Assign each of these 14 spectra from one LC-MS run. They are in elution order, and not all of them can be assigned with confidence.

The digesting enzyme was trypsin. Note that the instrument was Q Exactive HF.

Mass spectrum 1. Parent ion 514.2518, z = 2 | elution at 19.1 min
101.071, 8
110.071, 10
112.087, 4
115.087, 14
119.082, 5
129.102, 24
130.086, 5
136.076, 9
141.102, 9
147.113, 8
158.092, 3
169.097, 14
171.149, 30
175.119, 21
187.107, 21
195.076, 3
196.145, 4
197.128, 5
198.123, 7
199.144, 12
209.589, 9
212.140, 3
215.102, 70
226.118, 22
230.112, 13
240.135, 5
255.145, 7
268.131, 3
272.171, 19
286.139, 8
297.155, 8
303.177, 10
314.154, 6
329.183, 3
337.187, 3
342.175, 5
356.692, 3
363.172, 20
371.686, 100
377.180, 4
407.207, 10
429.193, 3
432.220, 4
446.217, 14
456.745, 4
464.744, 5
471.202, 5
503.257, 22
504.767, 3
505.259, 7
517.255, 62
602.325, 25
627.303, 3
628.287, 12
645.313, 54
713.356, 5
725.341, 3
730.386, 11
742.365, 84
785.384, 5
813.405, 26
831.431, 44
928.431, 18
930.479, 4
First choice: VDAPQAC[+71.0371]PR - high, 90%
Peak assignments:
m/z 371.69: y6++
m/z 742.37: y6
m/z 215.10: b2
m/z 517.26: y4
m/z 645.31: y5
m/z 813.41: y7
m/z 226.12: int. PQ
m/z 175.12: y1
m/z 187.11: a2
m/z 363.17: y6-NH3++
m/z 272.17: y2
m/z 928.43: y8
m/z 446.22: y3
m/z 169.10: int. AP
m/z 628.29: y5-NH3
m/z 407.21: y7++
m/z 141.10: int. AP-CO
m/z 286.14: b3
m/z 101.07: immonium Q
m/z 297.16: int. APQ
m/z 255.15: y2-NH3
m/z 198.12: int. PQ-CO
m/z 471.20: int. PQAC[+71.0371]
m/z 112.09: immonium R-NH3
m/z 158.09: y1-NH3
m/z 429.19: y3-NH3
m/z 268.13: b3-H2O
m/z 725.34: y6-NH3

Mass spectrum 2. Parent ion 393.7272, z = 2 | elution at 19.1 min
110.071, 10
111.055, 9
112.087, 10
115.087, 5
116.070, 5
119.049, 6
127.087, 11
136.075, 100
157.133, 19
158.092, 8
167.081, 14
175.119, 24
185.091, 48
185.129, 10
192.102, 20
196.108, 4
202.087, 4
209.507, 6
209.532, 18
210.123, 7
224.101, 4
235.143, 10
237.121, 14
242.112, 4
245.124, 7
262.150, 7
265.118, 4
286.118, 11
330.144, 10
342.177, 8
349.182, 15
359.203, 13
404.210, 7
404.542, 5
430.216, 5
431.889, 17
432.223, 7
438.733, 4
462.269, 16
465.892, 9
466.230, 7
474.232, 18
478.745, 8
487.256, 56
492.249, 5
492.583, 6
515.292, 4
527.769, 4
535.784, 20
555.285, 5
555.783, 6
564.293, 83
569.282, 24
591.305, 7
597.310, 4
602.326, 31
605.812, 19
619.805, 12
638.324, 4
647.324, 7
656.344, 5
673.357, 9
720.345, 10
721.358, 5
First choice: LAKDPSR - very high, 99%
Peak assignments:
m/z 602.33: y5
m/z 175.12: y1
m/z 157.13: a2
m/z 474.23: y4
m/z 359.20: y3
m/z 112.09: immonium R-NH3
m/z 185.13: b2
m/z 673.36: y6
m/z 158.09: y1-NH3
m/z 342.18: y3-NH3
m/z 245.12: y2-NH3
m/z 262.15: y2
m/z 656.34: y6-NH3

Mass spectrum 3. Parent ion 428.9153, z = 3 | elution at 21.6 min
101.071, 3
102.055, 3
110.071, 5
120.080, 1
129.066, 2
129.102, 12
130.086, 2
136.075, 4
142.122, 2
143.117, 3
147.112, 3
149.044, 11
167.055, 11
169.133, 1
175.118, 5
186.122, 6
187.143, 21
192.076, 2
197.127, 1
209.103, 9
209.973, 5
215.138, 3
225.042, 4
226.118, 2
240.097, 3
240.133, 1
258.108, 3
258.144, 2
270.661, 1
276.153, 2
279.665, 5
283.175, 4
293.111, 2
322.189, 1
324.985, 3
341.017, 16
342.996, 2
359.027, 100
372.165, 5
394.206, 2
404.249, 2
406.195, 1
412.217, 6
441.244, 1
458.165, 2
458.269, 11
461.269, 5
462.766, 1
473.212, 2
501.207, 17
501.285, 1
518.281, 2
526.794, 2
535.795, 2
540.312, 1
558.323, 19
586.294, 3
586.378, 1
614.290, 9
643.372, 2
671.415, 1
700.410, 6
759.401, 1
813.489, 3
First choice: TLEQINKPSVR - low, 50%; TIEQINKPSVR - low, 50%
Peak assignments (top candidate):
m/z 187.14: a2
m/z 458.27: y4
m/z 700.41: y6
m/z 175.12: y1
m/z 813.49: y7
m/z 101.07: immonium Q
m/z 102.06: immonium E
m/z 215.14: b2
m/z 526.79: y9-H2O++
m/z 535.80: y9++
m/z 441.24: y4-NH3
m/z 197.13: b2-H2O
m/z 586.38: y5
m/z 462.77: b8++
Likely interfering peptide: AHYEILPGKEK/3 at m/z 428.90, with y1 147.11, b2 209.10, y2 276.15, b3 372.17, y3 404.25, y4 461.27, b4 501.21, y5 558.32, b5 614.29

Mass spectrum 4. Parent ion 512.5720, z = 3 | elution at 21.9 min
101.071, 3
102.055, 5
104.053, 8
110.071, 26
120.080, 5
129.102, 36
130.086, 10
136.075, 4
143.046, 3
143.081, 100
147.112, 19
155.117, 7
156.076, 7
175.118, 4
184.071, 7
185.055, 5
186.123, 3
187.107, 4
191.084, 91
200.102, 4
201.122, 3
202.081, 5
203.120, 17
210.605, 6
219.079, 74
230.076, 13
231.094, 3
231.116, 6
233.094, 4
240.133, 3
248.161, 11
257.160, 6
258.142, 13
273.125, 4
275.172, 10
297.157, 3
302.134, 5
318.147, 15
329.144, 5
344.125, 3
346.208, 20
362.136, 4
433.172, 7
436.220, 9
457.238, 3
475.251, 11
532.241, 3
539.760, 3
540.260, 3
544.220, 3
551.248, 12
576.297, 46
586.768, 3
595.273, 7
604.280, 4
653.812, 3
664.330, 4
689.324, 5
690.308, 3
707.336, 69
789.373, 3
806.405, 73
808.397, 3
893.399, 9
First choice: NDVEGKNDIDGMTK - high, 90%
Peak assignments:
m/z 129.10: y1-H2O
m/z 147.11: y1
m/z 230.08: b2
m/z 551.25: y5
m/z 248.16: y2
m/z 130.09: y1-NH3
m/z 436.22: y4
m/z 893.40: y8
m/z 104.05: immonium M
m/z 595.27: y11-H2O++
m/z 202.08: a2
m/z 329.14: b3
m/z 102.06: immonium E
m/z 604.28: y11++
m/z 664.33: y6
m/z 653.81: y12++
m/z 540.26: y10++ M+1
m/z 539.76: y10++
Likely interfering peptide: SMVMTEAQK/2 at m/z 512.74, with b2 219.08, y2 275.17, b3 318.15, y3 346.21, y4 475.25, y5 576.30, y6 707.34, y7 806.41

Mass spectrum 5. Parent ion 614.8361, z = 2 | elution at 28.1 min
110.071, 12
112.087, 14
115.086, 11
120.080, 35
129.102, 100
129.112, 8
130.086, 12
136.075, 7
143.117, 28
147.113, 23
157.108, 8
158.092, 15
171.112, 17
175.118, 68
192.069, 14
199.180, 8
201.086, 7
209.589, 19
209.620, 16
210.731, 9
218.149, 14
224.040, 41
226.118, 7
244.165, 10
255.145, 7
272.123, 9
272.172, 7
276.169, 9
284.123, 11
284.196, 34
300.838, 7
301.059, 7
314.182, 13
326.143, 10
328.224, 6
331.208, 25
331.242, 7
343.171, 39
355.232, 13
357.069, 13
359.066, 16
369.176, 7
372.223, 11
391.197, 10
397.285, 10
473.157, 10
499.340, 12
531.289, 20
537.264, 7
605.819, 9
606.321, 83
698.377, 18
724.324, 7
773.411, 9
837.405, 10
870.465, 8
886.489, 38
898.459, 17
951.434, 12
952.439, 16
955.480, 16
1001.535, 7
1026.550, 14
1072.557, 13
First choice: RADILEAEGVR - very high, 99%
Peak assignments:
m/z 606.32: parent-NH3++
m/z 175.12: y1
m/z 343.17: b3
m/z 886.49: y8
m/z 331.21: y3
m/z 531.29: y5
m/z 698.38: b6
m/z 898.46: b8
m/z 955.48: b9
m/z 158.09: y1-NH3
m/z 112.09: immonium R-NH3
m/z 1072.56: y10
m/z 314.18: y3-NH3
m/z 326.14: b3-NH3
m/z 773.41: y7
m/z 276.17: b5-H2O++
m/z 870.47: a8
m/z 157.11: y1-H2O
m/z 129.11: a1

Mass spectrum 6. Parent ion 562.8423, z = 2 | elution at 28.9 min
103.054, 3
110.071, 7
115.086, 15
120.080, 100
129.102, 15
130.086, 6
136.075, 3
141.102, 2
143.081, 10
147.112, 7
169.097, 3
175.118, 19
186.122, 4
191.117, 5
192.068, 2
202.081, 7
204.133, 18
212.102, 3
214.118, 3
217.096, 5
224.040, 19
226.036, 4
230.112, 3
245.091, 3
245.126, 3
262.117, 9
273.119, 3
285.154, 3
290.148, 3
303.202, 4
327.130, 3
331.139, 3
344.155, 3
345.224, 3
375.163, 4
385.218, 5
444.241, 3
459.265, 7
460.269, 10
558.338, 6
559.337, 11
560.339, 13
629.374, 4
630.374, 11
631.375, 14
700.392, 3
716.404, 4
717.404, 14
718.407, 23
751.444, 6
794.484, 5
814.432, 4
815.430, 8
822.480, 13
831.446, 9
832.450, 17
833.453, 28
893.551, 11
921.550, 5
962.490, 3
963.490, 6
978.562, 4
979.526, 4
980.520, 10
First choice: LRDPVLGAVGK - high, 90%
Peak assignments:
m/z 204.13: y2
m/z 129.10: y1-H2O
m/z 822.48: b8
m/z 893.55: a9
m/z 147.11: y1
m/z 130.09: y1-NH3
m/z 751.44: b7
m/z 385.22: b3
m/z 794.48: a8
m/z 921.55: b9
m/z 303.20: y3
m/z 186.12: y2-H2O
m/z 978.56: b10

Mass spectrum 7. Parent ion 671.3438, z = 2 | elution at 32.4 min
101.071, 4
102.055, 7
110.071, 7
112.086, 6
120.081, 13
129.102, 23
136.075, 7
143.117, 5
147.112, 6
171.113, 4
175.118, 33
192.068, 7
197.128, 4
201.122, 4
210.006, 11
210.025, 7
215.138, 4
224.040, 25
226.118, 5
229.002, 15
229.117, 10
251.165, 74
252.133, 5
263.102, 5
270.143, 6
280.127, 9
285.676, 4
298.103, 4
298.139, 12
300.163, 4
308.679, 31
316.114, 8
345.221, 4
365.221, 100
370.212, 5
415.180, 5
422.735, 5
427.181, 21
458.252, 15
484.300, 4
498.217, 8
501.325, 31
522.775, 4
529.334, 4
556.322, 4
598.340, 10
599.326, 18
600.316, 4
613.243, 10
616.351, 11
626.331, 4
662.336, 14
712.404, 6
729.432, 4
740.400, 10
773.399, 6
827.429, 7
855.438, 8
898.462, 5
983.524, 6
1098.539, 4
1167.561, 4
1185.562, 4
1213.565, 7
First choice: KDDKDFLAFSR - high, 90%
Peak assignments:
m/z 175.12: y1
m/z 662.34: parent-H2O++
m/z 120.08: immonium F
m/z 740.40: y6
m/z 855.44: y7
m/z 1213.57: y10
m/z 983.52: y8
m/z 112.09: immonium R-NH3
m/z 226.12: b2-H2O
m/z 1098.54: y9
m/z 1167.56: b10

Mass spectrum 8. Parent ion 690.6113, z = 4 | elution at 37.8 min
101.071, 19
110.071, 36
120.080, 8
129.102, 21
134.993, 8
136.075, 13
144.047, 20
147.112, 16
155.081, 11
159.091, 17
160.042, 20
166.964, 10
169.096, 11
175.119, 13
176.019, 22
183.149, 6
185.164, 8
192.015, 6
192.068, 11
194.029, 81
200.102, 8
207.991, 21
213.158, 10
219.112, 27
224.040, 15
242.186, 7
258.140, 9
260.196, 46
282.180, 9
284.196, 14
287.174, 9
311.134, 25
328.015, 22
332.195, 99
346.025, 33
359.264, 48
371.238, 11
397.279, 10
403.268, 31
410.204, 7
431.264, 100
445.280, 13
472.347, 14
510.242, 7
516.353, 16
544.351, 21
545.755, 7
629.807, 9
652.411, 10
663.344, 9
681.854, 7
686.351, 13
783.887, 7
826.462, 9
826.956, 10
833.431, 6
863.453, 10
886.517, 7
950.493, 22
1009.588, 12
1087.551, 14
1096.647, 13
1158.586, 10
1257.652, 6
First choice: QAQVVMHDQAPALIVAHSTVYEPVR - high, 90%
Peak assignments:
m/z 110.07: immonium H
m/z 311.13: b3-NH3
m/z 950.49: y8
m/z 101.07: a1
m/z 284.20: int. IVA
m/z 1087.55: y9
m/z 175.12: y1
m/z 686.35: parent-NH3++++
m/z 136.08: immonium Y
m/z 371.24: y3
m/z 397.28: int. ALIV
m/z 826.96: y15++ M+1
m/z 863.45: y7
m/z 1158.59: y10
m/z 282.18: int. PAL
m/z 663.34: y5
m/z 826.46: y15++
m/z 629.81: b12-H2O++
m/z 200.10: b2
m/z 410.20: b4-NH3
m/z 545.76: b10-H2O++
m/z 510.24: b9-H2O++
m/z 1257.65: y11

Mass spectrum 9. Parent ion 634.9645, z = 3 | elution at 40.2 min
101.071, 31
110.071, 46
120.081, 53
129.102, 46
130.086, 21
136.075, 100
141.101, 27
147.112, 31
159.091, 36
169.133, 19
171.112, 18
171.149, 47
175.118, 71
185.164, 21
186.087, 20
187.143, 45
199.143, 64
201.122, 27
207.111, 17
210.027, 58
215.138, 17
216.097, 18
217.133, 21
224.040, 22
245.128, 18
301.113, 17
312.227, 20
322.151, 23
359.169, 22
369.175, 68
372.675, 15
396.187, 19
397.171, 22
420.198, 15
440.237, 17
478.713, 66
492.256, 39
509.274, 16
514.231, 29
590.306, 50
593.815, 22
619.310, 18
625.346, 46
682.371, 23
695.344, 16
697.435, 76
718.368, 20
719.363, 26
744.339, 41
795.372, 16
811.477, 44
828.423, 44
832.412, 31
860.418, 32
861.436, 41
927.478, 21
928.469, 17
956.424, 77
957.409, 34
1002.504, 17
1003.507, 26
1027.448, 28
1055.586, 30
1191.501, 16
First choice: QGDIIWYAPDHDYGPR - high, 90%
Peak assignments:
m/z 136.08: immonium Y
m/z 956.42: y8
m/z 175.12: y1
m/z 478.71: y8++
m/z 110.07: immonium H
m/z 744.34: y6
m/z 492.26: y4
m/z 159.09: immonium W
m/z 101.07: a1
m/z 514.23: y9++
m/z 1027.45: y9
m/z 397.17: b4-NH3
m/z 186.09: b2
m/z 396.19: b4-H2O
m/z 301.11: b3
m/z 509.27: b5-H2O
m/z 695.34: b6-H2O
m/z 372.68: y6++

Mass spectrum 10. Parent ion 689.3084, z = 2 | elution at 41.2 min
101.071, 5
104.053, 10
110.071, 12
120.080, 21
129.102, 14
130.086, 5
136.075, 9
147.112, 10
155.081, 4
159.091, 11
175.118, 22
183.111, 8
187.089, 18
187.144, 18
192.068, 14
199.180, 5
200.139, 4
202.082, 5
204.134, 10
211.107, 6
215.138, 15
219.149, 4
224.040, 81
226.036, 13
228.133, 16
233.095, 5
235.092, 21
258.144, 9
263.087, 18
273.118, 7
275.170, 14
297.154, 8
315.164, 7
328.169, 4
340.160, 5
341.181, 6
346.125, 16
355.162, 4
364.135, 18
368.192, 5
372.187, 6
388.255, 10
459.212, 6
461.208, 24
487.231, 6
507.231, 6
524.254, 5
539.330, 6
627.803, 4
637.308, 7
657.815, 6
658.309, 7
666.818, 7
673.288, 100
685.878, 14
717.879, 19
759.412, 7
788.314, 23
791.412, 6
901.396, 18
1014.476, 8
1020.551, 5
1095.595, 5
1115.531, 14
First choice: MMTLLDPDNGDR - very high, 99%
Peak assignments:
m/z 673.29: y6
m/z 461.21: y4
m/z 788.31: y7
m/z 175.12: y1
m/z 235.09: a2
m/z 263.09: b2
m/z 364.14: b3
m/z 901.40: y8
m/z 346.13: b3-H2O
m/z 1115.53: y10
m/z 104.05: immonium M
m/z 1014.48: y9
m/z 273.12: y2-NH3
m/z 459.21: b4-H2O

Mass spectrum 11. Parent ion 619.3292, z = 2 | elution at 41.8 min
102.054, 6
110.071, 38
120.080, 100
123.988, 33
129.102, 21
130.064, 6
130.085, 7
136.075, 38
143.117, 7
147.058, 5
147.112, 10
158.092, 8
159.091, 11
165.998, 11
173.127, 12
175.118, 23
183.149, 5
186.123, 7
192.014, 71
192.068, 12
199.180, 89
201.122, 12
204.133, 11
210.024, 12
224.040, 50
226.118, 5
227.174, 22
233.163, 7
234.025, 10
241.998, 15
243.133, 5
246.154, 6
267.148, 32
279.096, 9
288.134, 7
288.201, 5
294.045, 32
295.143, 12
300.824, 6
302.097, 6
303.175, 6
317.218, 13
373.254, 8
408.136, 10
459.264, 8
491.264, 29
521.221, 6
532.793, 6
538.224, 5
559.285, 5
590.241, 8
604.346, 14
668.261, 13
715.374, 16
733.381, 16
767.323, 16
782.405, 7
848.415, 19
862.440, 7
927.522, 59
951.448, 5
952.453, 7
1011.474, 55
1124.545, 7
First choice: IIYDELC[+71.0371]LGK - high, 90%
Peak assignments:
m/z 199.18: a2
m/z 1011.47: y8
m/z 136.08: immonium Y
m/z 491.26: y4
m/z 227.17: b2
m/z 129.10: y1-H2O
m/z 848.42: y7
m/z 715.37: y6-H2O
m/z 733.38: y6
m/z 604.35: y5
m/z 317.22: y3
m/z 204.13: y2
m/z 408.14: int. YDE
m/z 147.11: y1
m/z 130.09: y1-NH3
m/z 186.12: y2-H2O
m/z 102.05: immonium E
m/z 521.22: int. IYDE

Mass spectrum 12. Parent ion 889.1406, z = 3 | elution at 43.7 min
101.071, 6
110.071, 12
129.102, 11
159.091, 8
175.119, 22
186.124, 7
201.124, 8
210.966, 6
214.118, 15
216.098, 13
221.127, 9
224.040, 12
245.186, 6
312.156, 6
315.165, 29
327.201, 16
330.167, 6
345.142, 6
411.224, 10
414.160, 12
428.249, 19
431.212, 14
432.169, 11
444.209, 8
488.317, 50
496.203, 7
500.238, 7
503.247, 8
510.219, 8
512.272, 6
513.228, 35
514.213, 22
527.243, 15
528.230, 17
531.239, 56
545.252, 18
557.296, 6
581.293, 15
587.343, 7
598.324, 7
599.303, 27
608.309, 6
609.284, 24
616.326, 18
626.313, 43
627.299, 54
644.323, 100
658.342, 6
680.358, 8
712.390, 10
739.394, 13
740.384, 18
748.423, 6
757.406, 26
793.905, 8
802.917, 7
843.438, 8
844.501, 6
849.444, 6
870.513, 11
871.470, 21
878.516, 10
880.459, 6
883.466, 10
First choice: NRIPVVAQHTGADSASVIFDAVQAAK - low, 60%
Peak assignments:
m/z 110.07: immonium H
m/z 129.10: y1-H2O
m/z 878.52: b8
m/z 883.47: parent-NH3+++
m/z 843.44: b17-H2O++
m/z 793.91: b16-H2O++
m/z 201.12: y2-NH3
m/z 680.36: b13++
m/z 587.34: y6
m/z 802.92: b16++
m/z 101.07: immonium Q
m/z 849.44: y8

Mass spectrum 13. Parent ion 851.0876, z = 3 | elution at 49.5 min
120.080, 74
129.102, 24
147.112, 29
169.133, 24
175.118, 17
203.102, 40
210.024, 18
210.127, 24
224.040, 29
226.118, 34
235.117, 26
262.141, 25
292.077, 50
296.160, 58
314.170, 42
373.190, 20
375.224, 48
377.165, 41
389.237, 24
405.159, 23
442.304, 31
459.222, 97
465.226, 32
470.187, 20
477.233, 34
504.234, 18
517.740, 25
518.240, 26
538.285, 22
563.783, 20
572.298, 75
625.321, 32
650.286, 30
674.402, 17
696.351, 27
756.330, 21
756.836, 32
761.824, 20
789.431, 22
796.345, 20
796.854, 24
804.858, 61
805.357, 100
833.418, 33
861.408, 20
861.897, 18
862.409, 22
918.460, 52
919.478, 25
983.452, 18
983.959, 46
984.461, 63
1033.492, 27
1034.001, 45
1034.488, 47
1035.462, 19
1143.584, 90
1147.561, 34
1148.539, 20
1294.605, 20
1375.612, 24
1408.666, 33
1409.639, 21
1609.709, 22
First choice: SPVNDHPLC[+71.0371]LFNPQEDATILEK - high, 90%
Peak assignments:
m/z 1143.58: y10
m/z 572.30: y10++
m/z 120.08: immonium F
m/z 918.46: y8
m/z 1034.49: b9
m/z 1147.56: b10
m/z 1408.67: b12
m/z 650.29: b6
m/z 147.11: y1
m/z 518.24: b9++ M+1
m/z 517.74: b9++
m/z 389.24: y3
m/z 129.10: y1-H2O
m/z 789.43: y7
m/z 1294.61: b11
m/z 563.78: y10-NH3++
m/z 470.19: int. PQED
m/z 674.40: y6

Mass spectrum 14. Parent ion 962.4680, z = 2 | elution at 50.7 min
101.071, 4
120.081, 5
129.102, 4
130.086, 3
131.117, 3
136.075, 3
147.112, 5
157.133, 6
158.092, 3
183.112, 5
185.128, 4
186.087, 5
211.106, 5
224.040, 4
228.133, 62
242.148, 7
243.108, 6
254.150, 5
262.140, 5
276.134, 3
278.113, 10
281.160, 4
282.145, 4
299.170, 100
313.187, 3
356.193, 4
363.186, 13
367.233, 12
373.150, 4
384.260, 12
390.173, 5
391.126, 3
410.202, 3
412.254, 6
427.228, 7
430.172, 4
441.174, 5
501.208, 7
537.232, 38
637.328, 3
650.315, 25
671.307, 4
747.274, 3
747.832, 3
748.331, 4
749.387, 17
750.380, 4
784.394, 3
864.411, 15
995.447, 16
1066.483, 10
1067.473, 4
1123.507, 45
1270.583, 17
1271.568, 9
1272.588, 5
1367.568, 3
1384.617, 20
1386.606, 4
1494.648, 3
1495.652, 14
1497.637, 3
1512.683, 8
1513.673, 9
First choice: LNAIQNFGAMDVLC[+71.0371]TDK - high, 90%
Peak assignments:
m/z 299.17: b3
m/z 228.13: b2
m/z 1123.51: y10
m/z 537.23: y4
m/z 650.32: y5
m/z 1384.62: y12
m/z 1270.58: y11
m/z 749.39: y6
m/z 995.45: y8
m/z 864.41: y7
m/z 1495.65: y13-NH3
m/z 363.19: y3
m/z 384.26: a4
m/z 1066.48: y9
m/z 1513.67: y13 M+1
m/z 1512.68: y13
m/z 427.23: int. NAIQ
m/z 242.15: int. IQ
m/z 412.25: b4
m/z 243.11: int. QN
m/z 157.13: int. AI-CO
m/z 186.09: int. NA
m/z 211.11: b2-NH3
m/z 262.14: y2
m/z 390.17: int. QNF
m/z 147.11: y1
m/z 120.08: immonium F
m/z 356.19: int. IQN
m/z 281.16: b3-H2O
m/z 129.10: y1-H2O
m/z 282.15: b3-NH3
m/z 101.07: immonium Q
m/z 185.13: int. AI
m/z 748.33: y13-NH3++
m/z 747.83: y13-H2O++
m/z 158.09: int. NA-CO
m/z 276.13: int. FGA
m/z 784.39: b7-NH3
m/z 313.19: int. AIQ
m/z 637.33: b6-NH3
m/z 130.09: y1-NH3
m/z 391.13: int. C[+71.0371]TD